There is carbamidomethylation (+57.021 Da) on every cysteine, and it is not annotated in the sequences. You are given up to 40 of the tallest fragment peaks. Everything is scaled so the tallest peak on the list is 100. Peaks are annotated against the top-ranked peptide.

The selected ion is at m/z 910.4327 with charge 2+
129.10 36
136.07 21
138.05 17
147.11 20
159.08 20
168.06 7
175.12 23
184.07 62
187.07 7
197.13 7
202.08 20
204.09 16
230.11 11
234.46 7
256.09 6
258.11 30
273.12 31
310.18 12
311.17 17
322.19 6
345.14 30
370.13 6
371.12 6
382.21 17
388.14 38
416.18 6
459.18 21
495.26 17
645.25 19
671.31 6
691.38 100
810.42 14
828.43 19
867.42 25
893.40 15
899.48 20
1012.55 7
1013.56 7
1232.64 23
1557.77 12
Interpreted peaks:
147.11: y1
310.18: y2
495.26: y4
691.38: y6
828.43: y7
899.48: y8
1012.55: y9
1232.64: y11
202.08: b2
273.12: b3
388.14: b4
459.18: b5
645.25: b7
129.10: y1-H2O
184.07: b2-H2O
370.13: b4-H2O
159.08: internal-AD-CO
187.07: internal-AD
197.13: internal-PV
258.11: internal-AAD
311.17: internal-PVN
322.19: internal-LAH
382.21: internal-PVNA
136.07: immonium Y
Proposed sequence: (+43.01)-SAADAEGYLAHPVNAYK
Confidence: 99%
Modifications: carbamylation on the N-terminus
Molecular formula: C80H118N22O27
Monoisotopic mass: 1818.8537 Da
Precursor error: -1.6 ppm
Share of listed intensity explained: 73%
Backbone bonds with an ion: 13 of 16
Protein: Prolyl 4-hydroxylase subunit alpha-2 (P4HA2, O15460)
Protein's organism: Homo sapiens
Precursor neutral mass: 1818.851 Da

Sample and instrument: The sample originates from Homo sapiens. enzyme=trypsin. The fragments were produced by HCD.